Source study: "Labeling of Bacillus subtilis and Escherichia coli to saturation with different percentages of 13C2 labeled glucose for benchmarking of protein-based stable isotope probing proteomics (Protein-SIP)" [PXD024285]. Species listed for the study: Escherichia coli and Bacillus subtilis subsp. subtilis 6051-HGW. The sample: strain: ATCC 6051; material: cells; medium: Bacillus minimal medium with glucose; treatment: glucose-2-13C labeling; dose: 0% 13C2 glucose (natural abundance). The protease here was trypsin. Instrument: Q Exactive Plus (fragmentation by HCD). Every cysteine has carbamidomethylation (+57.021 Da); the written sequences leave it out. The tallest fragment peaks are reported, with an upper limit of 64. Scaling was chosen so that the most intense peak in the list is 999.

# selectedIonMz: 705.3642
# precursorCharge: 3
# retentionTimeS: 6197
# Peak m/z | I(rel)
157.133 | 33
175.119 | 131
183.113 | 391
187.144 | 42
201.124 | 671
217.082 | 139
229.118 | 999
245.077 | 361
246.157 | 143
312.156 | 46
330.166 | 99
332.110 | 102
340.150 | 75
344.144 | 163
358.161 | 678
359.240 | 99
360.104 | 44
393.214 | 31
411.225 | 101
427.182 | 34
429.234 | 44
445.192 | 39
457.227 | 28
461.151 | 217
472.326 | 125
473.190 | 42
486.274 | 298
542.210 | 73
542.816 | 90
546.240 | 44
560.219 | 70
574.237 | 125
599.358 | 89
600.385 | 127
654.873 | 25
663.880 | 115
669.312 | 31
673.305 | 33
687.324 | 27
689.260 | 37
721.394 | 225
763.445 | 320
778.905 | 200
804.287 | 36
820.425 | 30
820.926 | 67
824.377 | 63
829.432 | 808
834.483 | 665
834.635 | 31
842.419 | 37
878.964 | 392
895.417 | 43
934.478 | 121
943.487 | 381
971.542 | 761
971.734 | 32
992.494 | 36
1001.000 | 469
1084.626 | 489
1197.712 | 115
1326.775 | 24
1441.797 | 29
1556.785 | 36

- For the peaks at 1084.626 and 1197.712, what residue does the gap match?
  The residue mass of leucine or isoleucine (L/I) is 113.084, which matches the gap of 113.086.

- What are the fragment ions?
  175.119 is y1 +R, 246.157 is y2 +A, 359.240 is y3 +I, 472.326 is y4 +L, 600.385 is y5 +Q, 763.445 is y6 +Y, 834.483 is y7 +A, 971.542 is y8 +H, 486.274 is y8^2+, 1084.626 is y9 +L, 542.816 is y9^2+, 1197.712 is y10 +I, 599.358 is y10^2+, 663.880 is y11^2+ +E, 721.394 is y12^2+ +D, 778.905 is y13^2+ +D, 829.432 is y14^2+ +T, 878.964 is y15^2+ +V, 943.487 is y16^2+ +E, 1001.000 is y17^2+ +D, 229.118 is b2 +ID, 358.161 is b3 +E, 457.227 is b4 +V, 673.305 is b6 +TD, 654.873 is y11-18^2+, 820.425 is y14-18^2+, 934.478 is y16-18^2+, 992.494 is y17-17^2+, 340.150 is b3-18, 201.124 is a2, 330.166 is a3, 429.234 is a4, 217.082 is internal TD, 245.077 is internal DE, 332.110 is internal TDD, 344.144 is internal DEV, 360.104 is internal DDE, 445.192 is internal DEVT, 461.151 is internal TDDE, 473.190 is internal DDEI

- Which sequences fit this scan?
  #1 IDEVTDDEILHAYQLIAR (prob. 0.99)

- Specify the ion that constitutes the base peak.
  The ion at m/z 229.118 is b2, corresponding to the first 2 residues (ID), charge 1+.

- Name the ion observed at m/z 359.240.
  m/z 359.240 is identified as y3, representing the last 3 residues (IAR), charge 1+.

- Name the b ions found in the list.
  b2, b3, b4 and b6.